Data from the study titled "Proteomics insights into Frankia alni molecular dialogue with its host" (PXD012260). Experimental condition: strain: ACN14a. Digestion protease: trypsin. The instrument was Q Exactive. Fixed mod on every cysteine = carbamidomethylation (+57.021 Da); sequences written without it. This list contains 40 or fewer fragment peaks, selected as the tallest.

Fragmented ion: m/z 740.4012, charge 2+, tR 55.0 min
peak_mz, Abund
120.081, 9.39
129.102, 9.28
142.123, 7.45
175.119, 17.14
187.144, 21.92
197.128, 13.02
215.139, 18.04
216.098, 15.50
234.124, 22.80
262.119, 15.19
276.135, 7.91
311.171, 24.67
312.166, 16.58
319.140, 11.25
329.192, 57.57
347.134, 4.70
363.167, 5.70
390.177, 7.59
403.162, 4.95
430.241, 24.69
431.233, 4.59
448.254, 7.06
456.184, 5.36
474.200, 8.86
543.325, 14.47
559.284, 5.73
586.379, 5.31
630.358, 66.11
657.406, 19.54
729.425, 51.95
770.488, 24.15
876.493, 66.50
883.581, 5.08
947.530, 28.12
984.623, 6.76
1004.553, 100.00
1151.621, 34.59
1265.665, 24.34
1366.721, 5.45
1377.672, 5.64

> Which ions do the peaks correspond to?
{"175.119": "y1", "329.192": "y3", "430.241": "y4", "543.325": "y5", "630.358": "y6", "729.425": "y7", "876.493": "y8", "947.530": "y9", "1004.553": "y10", "1265.665": "y12", "1366.721": "y13", "215.139": "b2", "312.166": "y3-NH3", "197.128": "b2-H2O", "311.171": "b3-H2O", "187.144": "a2", "216.098": "internal TN", "234.124": "internal NF-CO", "262.119": "internal NF", "276.135": "internal FGA", "319.140": "internal NFG", "363.167": "internal TNF", "390.177": "internal NFGA", "120.081": "imm. F"}

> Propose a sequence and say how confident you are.
ITNFGAFVSLTPGR, very high, 99%

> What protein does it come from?
Polyribonucleotide nucleotidyltransferase (pnp, Q0RDT1), residues 657 to 670.

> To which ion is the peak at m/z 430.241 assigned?
That's y4 at m/z 430.241, in other words the last 4 residues (TPGR), charge 1+.